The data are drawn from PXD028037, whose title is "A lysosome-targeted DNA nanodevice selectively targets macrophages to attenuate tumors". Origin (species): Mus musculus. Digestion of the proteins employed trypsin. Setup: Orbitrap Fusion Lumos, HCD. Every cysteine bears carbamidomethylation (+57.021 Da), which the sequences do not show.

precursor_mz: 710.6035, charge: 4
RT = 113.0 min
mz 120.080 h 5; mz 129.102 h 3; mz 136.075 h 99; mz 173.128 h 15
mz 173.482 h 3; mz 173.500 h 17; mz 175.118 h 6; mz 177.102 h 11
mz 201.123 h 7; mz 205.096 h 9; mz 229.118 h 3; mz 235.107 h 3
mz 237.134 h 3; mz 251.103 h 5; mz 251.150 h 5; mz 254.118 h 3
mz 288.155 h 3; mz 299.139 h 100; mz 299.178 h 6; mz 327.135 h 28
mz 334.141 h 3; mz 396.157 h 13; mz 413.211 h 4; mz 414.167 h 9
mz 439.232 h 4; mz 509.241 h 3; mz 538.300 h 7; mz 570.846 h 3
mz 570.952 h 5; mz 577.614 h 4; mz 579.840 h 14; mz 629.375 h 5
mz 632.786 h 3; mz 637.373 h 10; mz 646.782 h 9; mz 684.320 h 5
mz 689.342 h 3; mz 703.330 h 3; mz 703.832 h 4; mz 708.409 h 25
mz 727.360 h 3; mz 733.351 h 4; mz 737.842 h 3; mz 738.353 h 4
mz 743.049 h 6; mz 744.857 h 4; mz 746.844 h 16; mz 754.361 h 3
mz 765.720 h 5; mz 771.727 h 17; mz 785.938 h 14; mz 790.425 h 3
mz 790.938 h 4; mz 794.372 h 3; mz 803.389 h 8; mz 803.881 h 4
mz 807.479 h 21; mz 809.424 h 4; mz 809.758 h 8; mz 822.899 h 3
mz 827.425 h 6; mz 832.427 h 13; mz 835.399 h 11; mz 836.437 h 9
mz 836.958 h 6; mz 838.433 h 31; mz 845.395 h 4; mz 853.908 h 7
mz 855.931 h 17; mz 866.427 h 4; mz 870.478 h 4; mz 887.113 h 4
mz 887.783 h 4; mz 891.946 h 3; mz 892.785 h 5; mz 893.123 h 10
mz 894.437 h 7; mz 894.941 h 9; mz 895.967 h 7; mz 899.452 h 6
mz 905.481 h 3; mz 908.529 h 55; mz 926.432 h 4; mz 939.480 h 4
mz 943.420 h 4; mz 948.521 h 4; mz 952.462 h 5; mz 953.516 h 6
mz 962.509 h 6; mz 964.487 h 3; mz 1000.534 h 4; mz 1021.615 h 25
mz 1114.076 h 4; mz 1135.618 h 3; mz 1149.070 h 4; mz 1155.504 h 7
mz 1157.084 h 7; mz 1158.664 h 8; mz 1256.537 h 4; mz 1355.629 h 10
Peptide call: YYSISSSQDHTPSEVHLTVAVVTYR - high, 99%
Monoisotopic mass: 2838.3824 Da
Precursor error: +0.9 ppm
Explained intensity: 62%
Backbone bonds with an ion: 16 of 24
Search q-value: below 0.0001
Source protein: Nitric oxide synthase, inducible (Nos2, P29477)
Position in protein: 901-925
Organism: Mus musculus
Residues the ladder does not order: S5-Q8, D9-T11, P12-E14, T23-Y24
Interpreted peaks:
299.139  a2
136.075  imm(Y)
908.529  y8
838.433  y23+++
327.135  b2
708.409  y6
1021.615  y9
807.479  y7
771.727  y21+++
173.128  internal SI-CO
579.840  y10++
785.938  y14++
396.157  b3-H2O
637.373  y5
893.123  y24+++ iso1
414.167  b3
1158.664  y10
809.758  y22+++ iso1
1157.084  y21++
538.300  y4
201.123  internal SI
953.516  y17-H2O++
962.509  y17++
175.118  y1
629.375  y11++
251.103  internal YS
251.150  internal HL
892.785  y24+++
439.232  y3
809.424  y22+++
288.155  internal SIS
229.118  internal EV
237.134  internal VH
509.241  b4-H2O